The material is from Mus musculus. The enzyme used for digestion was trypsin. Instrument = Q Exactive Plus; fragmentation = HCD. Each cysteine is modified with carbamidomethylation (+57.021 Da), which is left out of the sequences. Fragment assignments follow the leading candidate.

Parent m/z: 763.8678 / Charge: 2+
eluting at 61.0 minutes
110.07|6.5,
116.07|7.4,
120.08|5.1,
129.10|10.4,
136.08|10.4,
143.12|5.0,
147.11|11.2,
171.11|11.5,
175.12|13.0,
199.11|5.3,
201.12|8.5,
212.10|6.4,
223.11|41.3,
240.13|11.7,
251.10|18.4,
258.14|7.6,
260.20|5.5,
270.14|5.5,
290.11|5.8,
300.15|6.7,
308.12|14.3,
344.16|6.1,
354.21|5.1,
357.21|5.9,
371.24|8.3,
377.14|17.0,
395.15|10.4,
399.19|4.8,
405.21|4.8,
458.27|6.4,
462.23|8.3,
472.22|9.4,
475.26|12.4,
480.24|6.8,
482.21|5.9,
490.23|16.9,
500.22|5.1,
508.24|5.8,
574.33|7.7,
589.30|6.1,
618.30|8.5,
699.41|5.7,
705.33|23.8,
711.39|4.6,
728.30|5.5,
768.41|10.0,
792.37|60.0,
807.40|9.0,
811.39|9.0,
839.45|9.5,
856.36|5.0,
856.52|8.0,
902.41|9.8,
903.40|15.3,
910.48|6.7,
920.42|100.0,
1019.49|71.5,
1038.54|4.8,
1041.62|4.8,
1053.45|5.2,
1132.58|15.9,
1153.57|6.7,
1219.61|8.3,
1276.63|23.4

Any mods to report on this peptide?
No, there is none to report.

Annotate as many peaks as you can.
mz,ion
175.12,y1
371.24,y3
458.27,y4
618.30,y5
705.33,y6
792.37,y7
920.42,y8
1019.49,y9
1132.58,y10
1219.61,y11
1276.63,y12
251.10,b2
308.12,b3
395.15,b4
508.24,b5
354.21,y3-NH3
902.41,y8-H2O
903.40,y8-NH3
290.11,b3-H2O
377.14,b4-H2O
490.23,b5-H2O
589.30,b6-H2O
223.11,a2
480.24,a5
201.12,internal SL
240.13,internal GSL-H2O
258.14,internal GSL
357.21,internal GSLV
136.08,Imm-Y

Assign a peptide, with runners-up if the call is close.
SYGSLVQSSCSPVR (0.99)

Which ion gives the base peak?
The peak at m/z 920.42 is the ion y8, which here means the last 8 residues (QSSCSPVR), charge 1+.

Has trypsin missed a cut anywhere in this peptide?
No site was missed.

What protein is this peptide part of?
LysM and putative peptidoglycan-binding domain-containing protein 1 (Lysmd1, Q9D0E3), residues 23 to 36.

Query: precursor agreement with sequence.
The m/z calculates to 763.8670, so the error is +1.0 ppm.